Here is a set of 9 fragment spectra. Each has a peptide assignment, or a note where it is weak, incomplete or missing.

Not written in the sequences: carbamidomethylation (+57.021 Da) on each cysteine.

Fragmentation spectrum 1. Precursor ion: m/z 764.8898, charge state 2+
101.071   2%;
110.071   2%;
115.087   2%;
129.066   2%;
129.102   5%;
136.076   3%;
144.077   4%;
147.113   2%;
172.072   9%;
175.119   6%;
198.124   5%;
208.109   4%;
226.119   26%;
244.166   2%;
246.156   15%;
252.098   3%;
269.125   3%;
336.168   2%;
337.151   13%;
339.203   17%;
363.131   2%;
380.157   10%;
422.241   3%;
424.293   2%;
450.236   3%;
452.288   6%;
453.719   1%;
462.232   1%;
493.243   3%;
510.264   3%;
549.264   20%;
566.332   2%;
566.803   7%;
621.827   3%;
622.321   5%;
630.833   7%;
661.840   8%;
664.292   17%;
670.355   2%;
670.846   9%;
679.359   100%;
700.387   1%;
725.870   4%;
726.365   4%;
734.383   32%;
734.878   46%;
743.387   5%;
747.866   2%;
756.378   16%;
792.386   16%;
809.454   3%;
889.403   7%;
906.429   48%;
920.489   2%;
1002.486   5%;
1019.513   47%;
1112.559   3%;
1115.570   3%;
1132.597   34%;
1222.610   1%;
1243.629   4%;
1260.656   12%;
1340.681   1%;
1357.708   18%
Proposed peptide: [Acetyl]-Q[Deamidated]PQLLNKDSSEAR 45%; or [Acetyl]-QPQLLNKDSSEAR selected as M+1 45%
A deamidated peptide is hard to tell from a heavier isotope of the unmodified one.
Fragment matches, assuming the first: 101.071 Q immonium | 175.119 y1 | 198.124 int PQ-CO | 226.119 int PQ | 246.156 y2 | 339.203 int PQL | 452.288 int PQLL | 453.719 y8²⁺ | 462.232 y4 | 549.264 y5 | 566.332 int PQLLN | 566.803 y10²⁺ | 621.827 y11-H2O²⁺ | 622.321 y11-NH3²⁺ | 630.833 y11²⁺ | 664.292 y6 | 670.355 y12-H2O²⁺ | 670.846 y12-NH3²⁺ | 679.359 y12²⁺ | 756.378 prec-NH3²⁺ | 792.386 y7 | 889.403 y8-NH3 | 906.429 y8 | 1002.486 y9-NH3 | 1019.513 y9 | 1115.570 y10-NH3 | 1132.597 y10 | 1243.629 y11-NH3 | 1260.656 y11 | 1340.681 y12-NH3 | 1357.708 y12

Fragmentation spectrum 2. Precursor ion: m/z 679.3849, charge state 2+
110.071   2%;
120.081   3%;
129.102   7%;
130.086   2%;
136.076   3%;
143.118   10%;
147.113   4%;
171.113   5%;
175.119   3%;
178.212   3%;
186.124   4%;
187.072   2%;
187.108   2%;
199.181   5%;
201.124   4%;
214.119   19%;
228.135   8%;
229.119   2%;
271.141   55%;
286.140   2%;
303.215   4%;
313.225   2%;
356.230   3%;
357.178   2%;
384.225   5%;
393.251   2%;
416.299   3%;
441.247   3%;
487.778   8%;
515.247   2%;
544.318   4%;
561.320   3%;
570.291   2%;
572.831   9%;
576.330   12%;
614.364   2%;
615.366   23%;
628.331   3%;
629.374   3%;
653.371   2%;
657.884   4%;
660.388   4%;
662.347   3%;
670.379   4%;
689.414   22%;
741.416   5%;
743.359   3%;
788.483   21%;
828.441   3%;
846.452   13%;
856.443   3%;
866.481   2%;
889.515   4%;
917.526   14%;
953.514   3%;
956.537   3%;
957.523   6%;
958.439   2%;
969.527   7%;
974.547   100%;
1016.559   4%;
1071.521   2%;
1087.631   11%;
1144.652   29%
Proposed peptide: [Acetyl]-GIGIGEVLCIRK selected as M+1 90%
Fragment matches: 129.102 y1-H2O | 130.086 y1-NH3 | 143.118 int IG-CO | 147.113 y1 | 171.113 int IG | 187.072 int GE | 201.124 int EV-CO | 228.135 int GIG | 229.119 int EV | 286.140 int GEV | 303.215 y2 | 357.178 int GIGE | 416.299 y3 | 487.778 y8²⁺ | 544.318 y9²⁺ | 572.831 y10²⁺ | 576.330 y4 | 629.374 y11²⁺ | 670.379 prec-NH3²⁺ | 689.414 y5 | 788.483 y6 | 917.526 y7 | 956.537 y8-H2O | 957.523 y8-NH3 | 974.547 y8 | 1087.631 y9 | 1144.652 y10

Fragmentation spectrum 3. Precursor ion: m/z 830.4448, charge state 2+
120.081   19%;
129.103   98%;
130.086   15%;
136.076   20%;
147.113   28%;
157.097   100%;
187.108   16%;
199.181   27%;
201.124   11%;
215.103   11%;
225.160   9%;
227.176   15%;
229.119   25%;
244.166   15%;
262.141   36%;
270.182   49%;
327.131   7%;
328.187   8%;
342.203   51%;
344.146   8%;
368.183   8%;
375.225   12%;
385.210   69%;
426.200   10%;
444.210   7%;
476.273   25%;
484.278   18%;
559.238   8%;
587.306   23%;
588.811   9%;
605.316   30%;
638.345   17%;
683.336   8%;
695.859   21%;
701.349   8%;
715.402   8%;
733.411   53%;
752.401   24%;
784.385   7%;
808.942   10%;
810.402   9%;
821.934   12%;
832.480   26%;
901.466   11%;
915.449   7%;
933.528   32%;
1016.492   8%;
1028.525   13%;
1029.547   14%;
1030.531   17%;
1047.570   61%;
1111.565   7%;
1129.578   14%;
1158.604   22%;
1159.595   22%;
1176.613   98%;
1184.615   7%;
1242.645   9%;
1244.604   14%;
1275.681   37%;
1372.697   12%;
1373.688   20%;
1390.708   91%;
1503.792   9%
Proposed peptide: [Acetyl]-LIDVENTVKETLDK selected as M+1 99%
Fragment matches: 129.103 y1-H2O | 130.086 y1-NH3 | 147.113 y1 | 187.108 int DV-CO | 201.124 int TV | 215.103 int DV | 229.119 int ID | 262.141 y2 | 328.187 int IDV | 344.146 int DVE | 375.225 y3 | 444.210 int VENT | 476.273 y4 | 587.306 y5-H2O | 588.811 y10²⁺ | 605.316 y5 | 638.345 y11²⁺ | 695.859 y12²⁺ | 715.402 y6-H2O | 733.411 y6 | 752.401 y13²⁺ | 832.480 y7 | 933.528 y8 | 1047.570 y9 | 1158.604 y10-H2O | 1159.595 y10-NH3 | 1176.613 y10 | 1275.681 y11 | 1372.697 y12-H2O | 1373.688 y12-NH3 | 1390.708 y12 | 1503.792 y13

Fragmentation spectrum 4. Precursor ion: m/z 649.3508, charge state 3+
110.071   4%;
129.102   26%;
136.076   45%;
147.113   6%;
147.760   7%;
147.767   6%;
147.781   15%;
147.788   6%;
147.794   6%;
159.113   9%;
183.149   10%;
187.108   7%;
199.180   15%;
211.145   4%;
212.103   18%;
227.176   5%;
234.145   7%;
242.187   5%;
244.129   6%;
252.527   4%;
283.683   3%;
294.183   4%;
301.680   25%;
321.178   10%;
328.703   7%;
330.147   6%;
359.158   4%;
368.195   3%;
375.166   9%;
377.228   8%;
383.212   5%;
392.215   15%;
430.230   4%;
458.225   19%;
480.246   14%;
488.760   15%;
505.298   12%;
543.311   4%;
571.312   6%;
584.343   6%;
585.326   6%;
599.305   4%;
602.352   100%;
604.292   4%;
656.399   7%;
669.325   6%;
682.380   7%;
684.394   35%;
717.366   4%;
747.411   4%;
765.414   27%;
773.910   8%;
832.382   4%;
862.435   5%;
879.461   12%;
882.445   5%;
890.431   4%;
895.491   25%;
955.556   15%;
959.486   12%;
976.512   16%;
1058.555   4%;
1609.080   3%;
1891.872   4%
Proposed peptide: [Acetyl]-SRIIKDDVPNYPLASSK selected as M+1 99%
Fragment matches: 129.102 y1-H2O | 136.076 Y immonium | 147.113 y1 | 183.149 int PL-CO | 199.180 int II-CO | 211.145 int PL | 212.103 int PN | 227.176 int II | 234.145 y2 | 242.187 int IK | 244.129 int KD | 301.680 y6²⁺ | 321.178 y3 | 359.158 int KDD | 375.166 int PNY | 383.212 y7²⁺ | 392.215 y4 | 458.225 int KDDV | 480.246 y9-NH3²⁺ | 488.760 y9²⁺ | 505.298 y5 | 584.343 y6-H2O | 585.326 y6-NH3 | 602.352 y6 | 717.366 y13²⁺ | 747.411 y7-H2O | 765.414 y7 | 773.910 y14²⁺ | 862.435 y8-NH3 | 879.461 y8 | 959.486 y9-NH3 | 976.512 y9 | 1058.555 y10-NH3

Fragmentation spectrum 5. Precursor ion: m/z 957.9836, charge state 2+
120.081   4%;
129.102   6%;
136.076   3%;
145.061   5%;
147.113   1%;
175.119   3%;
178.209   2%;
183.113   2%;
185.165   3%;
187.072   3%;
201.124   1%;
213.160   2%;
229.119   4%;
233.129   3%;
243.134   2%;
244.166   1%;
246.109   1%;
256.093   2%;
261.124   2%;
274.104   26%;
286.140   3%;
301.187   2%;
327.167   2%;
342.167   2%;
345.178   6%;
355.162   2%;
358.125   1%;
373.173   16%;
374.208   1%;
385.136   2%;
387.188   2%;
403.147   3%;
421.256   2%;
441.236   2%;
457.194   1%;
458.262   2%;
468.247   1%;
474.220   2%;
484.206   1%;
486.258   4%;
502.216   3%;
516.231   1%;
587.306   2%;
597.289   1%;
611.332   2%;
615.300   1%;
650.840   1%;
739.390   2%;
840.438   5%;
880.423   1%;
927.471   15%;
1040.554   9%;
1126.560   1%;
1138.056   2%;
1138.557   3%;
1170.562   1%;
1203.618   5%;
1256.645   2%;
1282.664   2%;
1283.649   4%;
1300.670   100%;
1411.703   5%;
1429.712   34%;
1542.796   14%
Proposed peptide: unassigned

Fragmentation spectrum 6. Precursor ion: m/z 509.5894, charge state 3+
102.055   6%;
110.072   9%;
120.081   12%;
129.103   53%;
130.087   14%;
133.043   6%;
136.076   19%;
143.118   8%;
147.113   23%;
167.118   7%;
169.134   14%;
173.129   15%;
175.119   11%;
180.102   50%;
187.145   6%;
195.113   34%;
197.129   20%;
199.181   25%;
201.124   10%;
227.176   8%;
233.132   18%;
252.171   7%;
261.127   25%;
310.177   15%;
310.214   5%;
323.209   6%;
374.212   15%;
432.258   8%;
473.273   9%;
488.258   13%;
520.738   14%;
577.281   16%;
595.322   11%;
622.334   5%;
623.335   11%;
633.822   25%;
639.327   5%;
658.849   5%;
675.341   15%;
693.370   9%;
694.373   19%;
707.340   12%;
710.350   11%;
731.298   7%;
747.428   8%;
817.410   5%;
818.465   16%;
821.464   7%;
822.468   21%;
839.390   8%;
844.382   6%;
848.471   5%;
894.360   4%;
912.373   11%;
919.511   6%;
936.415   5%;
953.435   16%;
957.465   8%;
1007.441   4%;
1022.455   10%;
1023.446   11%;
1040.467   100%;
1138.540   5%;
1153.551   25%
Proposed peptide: IM[Oxidation]LISNEDREYK 99%
Fragment matches: 102.055 E immonium | 129.103 y1-H2O | 130.087 y1-NH3 | 136.076 Y immonium | 147.113 y1 | 173.129 int IS-CO | 197.129 b2-CH4SO | 199.181 int LI-CO | 201.124 int IS | 227.176 int LI | 233.132 a2 | 261.127 b2 | 310.177 y2 | 310.214 b3-CH4SO | 374.212 b3 | 488.258 prec-CH4SO³⁺ | 520.738 y8²⁺ | 577.281 y9²⁺ | 595.322 y4 | 633.822 y10²⁺ | 675.341 y11-CH4SO²⁺ | 707.340 y11²⁺ | 710.350 y5 | 817.410 b7 | 839.390 y6 | 936.415 y7-NH3 | 953.435 y7 | 1022.455 y8-H2O | 1023.446 y8-NH3 | 1040.467 y8 | 1153.551 y9

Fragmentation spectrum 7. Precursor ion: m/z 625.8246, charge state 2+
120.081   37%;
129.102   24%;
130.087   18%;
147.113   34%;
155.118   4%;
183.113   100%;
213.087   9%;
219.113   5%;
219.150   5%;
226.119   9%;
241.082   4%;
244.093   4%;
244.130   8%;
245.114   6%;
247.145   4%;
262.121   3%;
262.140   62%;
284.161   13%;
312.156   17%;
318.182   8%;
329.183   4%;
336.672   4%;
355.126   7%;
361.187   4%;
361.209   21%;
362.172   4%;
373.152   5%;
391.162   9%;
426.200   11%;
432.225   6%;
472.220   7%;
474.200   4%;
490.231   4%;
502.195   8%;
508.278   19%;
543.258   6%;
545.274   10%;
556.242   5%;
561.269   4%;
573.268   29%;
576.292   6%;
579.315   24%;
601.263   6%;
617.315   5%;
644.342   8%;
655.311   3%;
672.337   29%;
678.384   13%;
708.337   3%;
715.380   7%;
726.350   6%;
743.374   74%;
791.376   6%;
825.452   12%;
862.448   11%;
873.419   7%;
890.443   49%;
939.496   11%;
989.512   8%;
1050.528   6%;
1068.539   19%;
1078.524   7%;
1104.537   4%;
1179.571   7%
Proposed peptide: not identified

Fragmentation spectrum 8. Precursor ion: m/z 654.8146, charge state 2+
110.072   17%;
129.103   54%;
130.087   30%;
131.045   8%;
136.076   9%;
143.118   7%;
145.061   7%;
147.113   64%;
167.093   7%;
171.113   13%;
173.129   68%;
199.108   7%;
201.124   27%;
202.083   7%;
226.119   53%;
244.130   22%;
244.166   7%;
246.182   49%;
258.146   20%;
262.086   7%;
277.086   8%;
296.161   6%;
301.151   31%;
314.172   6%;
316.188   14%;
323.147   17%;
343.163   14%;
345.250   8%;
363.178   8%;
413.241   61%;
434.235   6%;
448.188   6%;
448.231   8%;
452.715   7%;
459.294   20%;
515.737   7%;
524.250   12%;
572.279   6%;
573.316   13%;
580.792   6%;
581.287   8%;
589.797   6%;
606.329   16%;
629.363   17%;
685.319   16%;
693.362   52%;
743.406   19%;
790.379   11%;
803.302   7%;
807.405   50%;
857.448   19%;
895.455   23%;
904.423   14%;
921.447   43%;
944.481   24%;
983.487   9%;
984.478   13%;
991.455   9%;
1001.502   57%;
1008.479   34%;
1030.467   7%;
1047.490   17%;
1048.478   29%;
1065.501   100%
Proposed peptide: [Acetyl]-SLGSNNSM[Oxidation]NVVK selected as M+1 90%
Fragment matches: 129.103 y1-H2O | 130.087 y1-NH3 | 143.118 int LG-CO | 145.061 int GS | 147.113 y1 | 171.113 int LG | 202.083 int SN | 246.182 y2 | 258.146 int LGS | 262.086 int M[Oxidation]N | 345.250 y3 | 448.188 int SM[Oxidation]NV | 452.715 y8-NH3²⁺ | 459.294 y4 | 524.250 y10-H2O²⁺ | 580.792 y11-H2O²⁺ | 581.287 y11-NH3²⁺ | 589.797 y11²⁺ | 606.329 y5 | 629.363 y6-CH4SO | 693.362 y6 | 743.406 y7-CH4SO | 790.379 y7-NH3 | 807.405 y7 | 857.448 y8-CH4SO | 904.423 y8-NH3 | 921.447 y8 | 944.481 y9-CH4SO | 991.455 y9-NH3 | 1001.502 y10-CH4SO | 1008.479 y9 | 1047.490 y10-H2O | 1048.478 y10-NH3 | 1065.501 y10

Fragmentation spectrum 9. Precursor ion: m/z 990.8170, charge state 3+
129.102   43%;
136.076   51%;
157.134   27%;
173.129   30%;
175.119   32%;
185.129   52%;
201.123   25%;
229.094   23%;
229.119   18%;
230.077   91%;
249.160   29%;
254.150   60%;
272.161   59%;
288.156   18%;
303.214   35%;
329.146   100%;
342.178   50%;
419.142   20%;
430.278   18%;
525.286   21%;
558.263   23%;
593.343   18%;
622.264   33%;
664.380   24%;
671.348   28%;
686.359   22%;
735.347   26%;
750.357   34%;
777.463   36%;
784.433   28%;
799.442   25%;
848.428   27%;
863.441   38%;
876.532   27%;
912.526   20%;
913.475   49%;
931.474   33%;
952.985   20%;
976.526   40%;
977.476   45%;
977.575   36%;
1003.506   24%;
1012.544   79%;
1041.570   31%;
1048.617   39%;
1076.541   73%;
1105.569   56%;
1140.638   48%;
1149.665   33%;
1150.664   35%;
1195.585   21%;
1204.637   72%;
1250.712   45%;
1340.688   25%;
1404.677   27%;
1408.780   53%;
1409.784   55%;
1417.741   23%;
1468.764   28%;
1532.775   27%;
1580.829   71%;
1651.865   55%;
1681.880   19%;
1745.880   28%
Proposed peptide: not identified

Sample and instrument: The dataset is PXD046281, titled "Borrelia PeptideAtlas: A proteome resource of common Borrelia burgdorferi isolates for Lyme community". Species sampled: Borreliella burgdorferi. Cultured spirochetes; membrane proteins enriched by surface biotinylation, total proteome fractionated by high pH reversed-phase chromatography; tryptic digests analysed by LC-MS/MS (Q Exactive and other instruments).